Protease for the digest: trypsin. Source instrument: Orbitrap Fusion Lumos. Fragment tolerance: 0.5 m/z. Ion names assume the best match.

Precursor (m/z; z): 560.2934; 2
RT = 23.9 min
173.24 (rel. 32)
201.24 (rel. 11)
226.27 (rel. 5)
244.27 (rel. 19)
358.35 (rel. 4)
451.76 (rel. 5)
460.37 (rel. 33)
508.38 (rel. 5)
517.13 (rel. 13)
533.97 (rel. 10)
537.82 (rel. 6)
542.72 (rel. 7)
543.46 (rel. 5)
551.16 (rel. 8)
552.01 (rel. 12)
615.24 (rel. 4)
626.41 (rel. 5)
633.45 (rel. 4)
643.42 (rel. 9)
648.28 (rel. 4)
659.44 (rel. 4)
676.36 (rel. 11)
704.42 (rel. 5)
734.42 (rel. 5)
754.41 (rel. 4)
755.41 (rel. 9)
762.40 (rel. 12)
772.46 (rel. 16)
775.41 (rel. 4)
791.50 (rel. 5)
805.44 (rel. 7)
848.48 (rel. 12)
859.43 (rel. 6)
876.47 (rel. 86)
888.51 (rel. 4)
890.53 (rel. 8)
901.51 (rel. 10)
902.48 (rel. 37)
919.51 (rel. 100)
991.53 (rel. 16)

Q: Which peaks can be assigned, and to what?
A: {"244.27": "y2", "358.35": "y3", "643.42": "y5", "772.46": "y6", "919.51": "y7", "460.37": "y7^2", "517.13": "y8^2", "201.24": "b2", "633.45": "b5", "762.40": "b6", "876.47": "b7", "226.27": "y2-H2O", "626.41": "y5-NH3", "754.41": "y6-H2O", "755.41": "y6-NH3", "901.51": "y7-H2O", "902.48": "y7-NH3", "615.24": "b5-H2O", "859.43": "b7-NH3", "173.24": "a2", "734.42": "a6", "848.48": "a7", "551.16": "parent-H2O^2"}

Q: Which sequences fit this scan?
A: SIFERENPK
Est. probability: 0.95